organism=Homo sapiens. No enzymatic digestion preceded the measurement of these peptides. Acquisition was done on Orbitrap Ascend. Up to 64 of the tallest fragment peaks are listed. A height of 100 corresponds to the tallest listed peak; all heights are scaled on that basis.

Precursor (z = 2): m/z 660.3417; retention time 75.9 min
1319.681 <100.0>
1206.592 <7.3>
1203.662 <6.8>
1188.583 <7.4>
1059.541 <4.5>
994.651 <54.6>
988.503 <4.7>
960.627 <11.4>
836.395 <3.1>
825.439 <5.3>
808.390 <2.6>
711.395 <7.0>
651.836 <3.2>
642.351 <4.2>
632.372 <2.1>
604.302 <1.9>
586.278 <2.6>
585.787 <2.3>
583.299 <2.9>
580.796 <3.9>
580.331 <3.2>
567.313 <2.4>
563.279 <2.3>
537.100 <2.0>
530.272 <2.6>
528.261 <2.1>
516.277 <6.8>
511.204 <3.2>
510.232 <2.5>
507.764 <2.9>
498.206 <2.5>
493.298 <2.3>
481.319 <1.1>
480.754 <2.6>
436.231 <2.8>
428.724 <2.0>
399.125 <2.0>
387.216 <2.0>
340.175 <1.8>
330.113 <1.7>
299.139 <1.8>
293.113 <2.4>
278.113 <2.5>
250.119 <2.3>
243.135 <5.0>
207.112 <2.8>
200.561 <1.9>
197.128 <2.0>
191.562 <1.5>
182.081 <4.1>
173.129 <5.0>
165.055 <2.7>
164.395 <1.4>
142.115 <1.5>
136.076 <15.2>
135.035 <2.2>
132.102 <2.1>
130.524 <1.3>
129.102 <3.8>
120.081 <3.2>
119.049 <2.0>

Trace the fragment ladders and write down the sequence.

The precursor, m/z 660.3417 with charge state 2+, has neutral mass 1318.669 Da.

Stepping through the b ions from the N-terminus, beginning from a proton (1.007):
b? 436.231: +435.224 = a stretch of undetermined residues
b? 583.299: +147.068 = F
b? 711.395: +128.096 = K
b? 825.439: +114.044 = N
b? 988.503: +163.064 = Y
b? 1059.541: +71.038 = A
b? 1188.583: +129.042 = E
The last b ion falls 113.08 short of MH+ minus water, which corresponds to L/I

Together the steps give <gap 435.224>FKNYAEL, with each open stretch written as its mass. L = Leu or Ile.

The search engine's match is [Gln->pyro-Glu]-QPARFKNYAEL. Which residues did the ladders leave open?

435.224 = [Gln->pyro-Glu]-QPAR (calculated 435.223)
The whole peptide comes to 1318.667 Da, against 1318.669 measured.

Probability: 99%
Ions assigned: 120.081 imm F; 132.102 y1; 136.076 imm Y; 243.135 y2-H2O; 436.231 b4; 530.272 b9²⁺; 583.299 b5; 585.787 b10-H2O²⁺; 586.278 b10-NH3²⁺; 711.395 b6; 825.439 b7; 988.503 b8; 1059.541 b9; 1188.583 b10; 1319.681 precursor